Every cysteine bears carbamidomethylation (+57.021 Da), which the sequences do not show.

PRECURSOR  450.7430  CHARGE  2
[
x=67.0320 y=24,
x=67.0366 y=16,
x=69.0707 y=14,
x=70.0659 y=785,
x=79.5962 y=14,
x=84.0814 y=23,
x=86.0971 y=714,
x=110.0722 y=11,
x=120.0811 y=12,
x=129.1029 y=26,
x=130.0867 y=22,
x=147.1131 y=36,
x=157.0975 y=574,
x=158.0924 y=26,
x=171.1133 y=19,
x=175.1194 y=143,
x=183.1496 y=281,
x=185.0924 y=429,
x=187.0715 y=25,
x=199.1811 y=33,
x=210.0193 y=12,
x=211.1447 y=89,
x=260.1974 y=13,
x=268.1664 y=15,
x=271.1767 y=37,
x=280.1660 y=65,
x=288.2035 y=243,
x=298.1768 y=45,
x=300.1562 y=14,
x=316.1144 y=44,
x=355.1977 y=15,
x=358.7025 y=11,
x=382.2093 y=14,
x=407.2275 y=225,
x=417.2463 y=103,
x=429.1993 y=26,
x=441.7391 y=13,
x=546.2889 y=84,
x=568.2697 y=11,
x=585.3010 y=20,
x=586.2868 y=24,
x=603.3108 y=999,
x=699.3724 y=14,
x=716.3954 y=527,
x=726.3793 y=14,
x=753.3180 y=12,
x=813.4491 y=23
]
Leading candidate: SPLGEELR (99%)
Calculated monoisotopic mass: 899.4712 Da
Bond coverage: 7 of 7
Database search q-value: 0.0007
Protein: Apolipoprotein A-I (APOA1, A0A452S0P0)
Location: 165-172
Precursor neutral mass: 899.471 Da
Peptide ends: one end was not made by the enzyme
Order not shown by the fragments: none
Fragment matches: immonium P at 70.0659 | immonium L/I at 86.0971 | a2 at 157.0975 | y1-NH3 at 158.0924 | internal LG at 171.1133 | y1 at 175.1194 | internal PL-CO at 183.1496 | b2 at 185.0924 | internal GE at 187.0715 | internal PL at 211.1447 | internal PLG at 268.1664 | y2-NH3 at 271.1767 | b3-H2O at 280.1660 | y2 at 288.2035 | b3 at 298.1768 | internal LGE at 300.1562 | internal GEE at 316.1144 | b4 at 355.1977 | y6^2 at 358.7025 | y7^2 at 407.2275 | y3 at 417.2463 | internal LGEE at 429.1993 | parent-H2O^2 at 441.7391 | y4 at 546.2889 | y5-H2O at 585.3010 | y5-NH3 at 586.2868 | y5 at 603.3108 | y6-NH3 at 699.3724 | y6 at 716.3954 | y7 at 813.4491

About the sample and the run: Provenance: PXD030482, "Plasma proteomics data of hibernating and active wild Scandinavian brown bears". Origin (species): Ursus arctos arctos. Plasma proteomics of wild subadult Scandinavian brown bears sampled during hibernation (winter) and in the active state (summer). Paired winter and summer samples from the same bears allow identification of proteins linked to hibernation physiology. Cleaved with trypsin. Spectra from Q Exactive HF, fragmentation method HCD.